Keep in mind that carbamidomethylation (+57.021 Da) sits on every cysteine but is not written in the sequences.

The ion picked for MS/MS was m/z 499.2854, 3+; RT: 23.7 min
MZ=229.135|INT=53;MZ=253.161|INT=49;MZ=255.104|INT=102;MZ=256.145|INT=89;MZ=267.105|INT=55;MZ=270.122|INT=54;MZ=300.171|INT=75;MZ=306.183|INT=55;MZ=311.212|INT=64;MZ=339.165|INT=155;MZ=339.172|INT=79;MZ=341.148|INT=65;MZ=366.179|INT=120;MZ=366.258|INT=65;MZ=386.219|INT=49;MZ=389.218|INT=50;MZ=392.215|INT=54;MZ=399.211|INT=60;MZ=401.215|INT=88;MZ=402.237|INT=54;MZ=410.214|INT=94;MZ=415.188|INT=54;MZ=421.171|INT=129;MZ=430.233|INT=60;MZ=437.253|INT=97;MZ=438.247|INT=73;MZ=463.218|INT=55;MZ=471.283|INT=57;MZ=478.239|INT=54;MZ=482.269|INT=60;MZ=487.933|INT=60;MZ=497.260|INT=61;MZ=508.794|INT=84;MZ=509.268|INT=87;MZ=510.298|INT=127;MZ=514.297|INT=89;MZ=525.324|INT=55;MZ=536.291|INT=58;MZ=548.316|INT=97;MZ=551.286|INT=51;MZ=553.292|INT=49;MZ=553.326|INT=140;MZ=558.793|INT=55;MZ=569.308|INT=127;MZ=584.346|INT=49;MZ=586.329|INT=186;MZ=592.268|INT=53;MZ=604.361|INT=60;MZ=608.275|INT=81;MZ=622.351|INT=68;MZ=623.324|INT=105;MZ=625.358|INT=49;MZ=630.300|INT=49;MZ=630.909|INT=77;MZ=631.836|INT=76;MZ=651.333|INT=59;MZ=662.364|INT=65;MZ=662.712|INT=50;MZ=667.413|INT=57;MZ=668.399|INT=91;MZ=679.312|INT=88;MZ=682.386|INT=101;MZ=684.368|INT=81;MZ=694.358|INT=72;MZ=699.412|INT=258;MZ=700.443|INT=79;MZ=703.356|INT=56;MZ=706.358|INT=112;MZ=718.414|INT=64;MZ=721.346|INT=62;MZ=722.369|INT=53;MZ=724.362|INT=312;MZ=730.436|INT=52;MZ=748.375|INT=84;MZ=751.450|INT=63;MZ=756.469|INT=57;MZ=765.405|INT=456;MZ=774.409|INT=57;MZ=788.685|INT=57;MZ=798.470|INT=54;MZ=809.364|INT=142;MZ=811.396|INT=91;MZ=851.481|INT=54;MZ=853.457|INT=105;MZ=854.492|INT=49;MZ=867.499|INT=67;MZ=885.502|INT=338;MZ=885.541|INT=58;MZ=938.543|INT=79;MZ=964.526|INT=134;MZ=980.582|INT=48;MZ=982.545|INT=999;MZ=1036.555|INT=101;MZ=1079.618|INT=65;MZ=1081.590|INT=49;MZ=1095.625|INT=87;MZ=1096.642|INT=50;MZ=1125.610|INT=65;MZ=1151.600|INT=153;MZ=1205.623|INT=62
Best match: KNGTLPWLRPDAK - 99%
Mods: none | Precursor mass error: +2.5 ppm | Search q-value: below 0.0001 | Order not fixed by the main ion series: N2-G3, P10-K13
Assignments: 300.171: b3, 306.183: b6++, 399.211: b7++, 401.215: b4, 430.233: y4, 482.269: int LRPD, 514.297: b5, 548.316: y9++, 553.326: int PWLR, 569.308: y5-NH3, 586.329: y5, 682.386: y6-NH3, 684.368: y12++, 699.412: y6, 765.405: int PWLRPD, 867.499: y7-H2O, 885.502: y7, 964.526: y8-H2O, 982.545: y8, 1095.625: y9

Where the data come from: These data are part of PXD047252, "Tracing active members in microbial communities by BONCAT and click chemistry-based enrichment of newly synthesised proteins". Species in the dataset: Saccharomyces cerevisiae and Escherichia coli str. K-12 substr. W3110. The sample: extract: newly synthesised protein eluate (amino acid-blocked streptavidin beads). Digestion: trypsin. Spectra were acquired on Bruker Daltonics timsTOF series.